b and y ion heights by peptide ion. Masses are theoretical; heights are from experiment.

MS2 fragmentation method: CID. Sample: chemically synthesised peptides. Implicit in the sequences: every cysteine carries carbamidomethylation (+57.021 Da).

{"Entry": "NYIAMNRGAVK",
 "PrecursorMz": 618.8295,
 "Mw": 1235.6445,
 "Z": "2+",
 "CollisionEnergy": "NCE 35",
 "mass_to_charge": [246.181,278.114,317.218,374.240,388.216,391.198,423.734,462.235,480.276,496.243,530.341,545.777,561.808,593.275,644.384,775.424,846.461,863.419,920.441,959.545,991.478,1090.546],
 "RelativeIntensity": [0.06,0.22,0.01,0.10,0.01,0.40,0.06,0.05,0.45,0.02,0.06,0.02,0.18,0.02,0.16,0.35,1.00,0.06,0.02,0.43,0.24,0.41],
 "assignment": ["y2","b2","y3","y4","y7^2+","b3","y8^2+","b4","y9^2+","b9^2+","y5","b10^2+","y10^2+","b5","y6","y7","y8","b7","b8","y9","b9","b10"]}

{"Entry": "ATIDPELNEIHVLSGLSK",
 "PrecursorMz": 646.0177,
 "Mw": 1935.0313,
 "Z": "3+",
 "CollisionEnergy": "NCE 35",
 "mass_to_charge": [401.203,420.751,477.293,598.835,604.366,655.377,719.899,768.425,825.938,840.494,882.481,895.470],
 "RelativeIntensity": [0.11,0.01,0.02,0.02,0.01,0.01,0.02,1.00,0.66,0.01,0.54,0.02],
 "assignment": ["b4","y8^2+","y9^2+","y11^2+","y6","y12^2+","y13^2+","y14^2+","y15^2+","y8","y16^2+","b17^2+"]}

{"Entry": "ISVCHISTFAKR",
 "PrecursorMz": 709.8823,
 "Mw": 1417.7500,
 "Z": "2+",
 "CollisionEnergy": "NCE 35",
 "mass_to_charge": [300.192,303.214,355.203,374.251,399.202,411.745,449.726,460.222,480.275,521.319,523.260,558.779,560.290,597.281,609.824,622.367,653.340,797.397,822.483,898.445,959.542,1045.514,1116.551,1119.573,1218.641,1244.646,1305.673],
 "RelativeIntensity": [0.02,0.07,0.02,0.14,0.01,0.04,0.03,0.06,0.24,0.23,0.02,0.02,0.86,0.53,0.93,0.37,0.99,0.09,1.00,0.06,0.96,0.09,0.12,0.33,0.07,0.23,0.01],
 "assignment": ["b3","y2","y6^2+","y3","b7^2+","y7^2+","b8^2+","b4","y8^2+","y4","b9^2+","b10^2+","y9^2+","b5","y10^2+","y5","y11^2+","b7","y7","b8","y8","b9","b10","y9","y10","b11","y11"]}